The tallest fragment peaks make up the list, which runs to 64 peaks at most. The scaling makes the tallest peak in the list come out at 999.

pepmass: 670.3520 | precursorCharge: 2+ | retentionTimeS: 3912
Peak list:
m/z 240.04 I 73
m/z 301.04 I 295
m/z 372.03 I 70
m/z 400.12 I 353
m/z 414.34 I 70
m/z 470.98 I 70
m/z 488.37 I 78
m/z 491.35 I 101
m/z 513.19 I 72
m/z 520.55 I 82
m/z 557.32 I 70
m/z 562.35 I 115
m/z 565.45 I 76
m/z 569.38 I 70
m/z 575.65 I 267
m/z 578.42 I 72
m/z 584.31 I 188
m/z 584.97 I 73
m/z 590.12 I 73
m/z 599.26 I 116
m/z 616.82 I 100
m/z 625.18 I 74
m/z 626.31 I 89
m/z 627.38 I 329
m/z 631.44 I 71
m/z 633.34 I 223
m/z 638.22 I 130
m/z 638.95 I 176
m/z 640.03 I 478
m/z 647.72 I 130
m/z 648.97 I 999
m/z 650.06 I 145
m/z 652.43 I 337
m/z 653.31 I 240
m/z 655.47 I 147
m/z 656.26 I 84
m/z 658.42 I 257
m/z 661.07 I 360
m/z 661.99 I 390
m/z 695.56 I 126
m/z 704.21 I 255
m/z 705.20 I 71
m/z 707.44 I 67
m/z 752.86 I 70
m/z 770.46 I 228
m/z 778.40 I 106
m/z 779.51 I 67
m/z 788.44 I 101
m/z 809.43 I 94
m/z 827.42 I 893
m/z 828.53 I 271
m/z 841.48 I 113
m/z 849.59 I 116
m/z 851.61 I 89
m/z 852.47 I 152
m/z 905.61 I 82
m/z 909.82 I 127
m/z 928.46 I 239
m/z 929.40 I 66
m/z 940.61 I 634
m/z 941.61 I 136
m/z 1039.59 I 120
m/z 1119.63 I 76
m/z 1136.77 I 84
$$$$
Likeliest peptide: (carb)-EQVIGHAASSLGK
Confidence: probable
Modifications: carbamylation on the N-terminus
Molecular formula: C56H94N18O20
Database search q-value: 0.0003
Protein match: Putative endonuclease MutS2 (mutSB, P94545)
Position in protein: 16-28
Measured neutral mass: 1338.689 Da
Residues the ladder does not order: S9-K13
Interpreted peaks:
ion	m/z
b2+	301.04
a3+	372.03
b3+	400.12
y9++	414.34
y10++	470.98
y5+	491.35
b4+	513.19
y11++	520.55
y6+	562.35
y12++	584.31
y7+	633.34
precursor-H2O++	661.07
b6+	707.44
y8+	770.46
b7+	778.40
b7+ 13C	779.51
y9-H2O+	809.43
y9+	827.42
y9+ 13C	828.53
y10+	940.61
y10+ 13C	941.61
y11+	1039.59
b11-NH3+	1119.63

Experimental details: Sample origin: Bacillus subtilis subsp. subtilis str. 168. Sample details: strain: 168 trp+; material: cells; extract: Lys-C digest; method: LTQ Orbitrap Elite, CID. For these spectra the fragmentation method was CID. Fragment masses are of low resolution, good to about 0.5 m/z.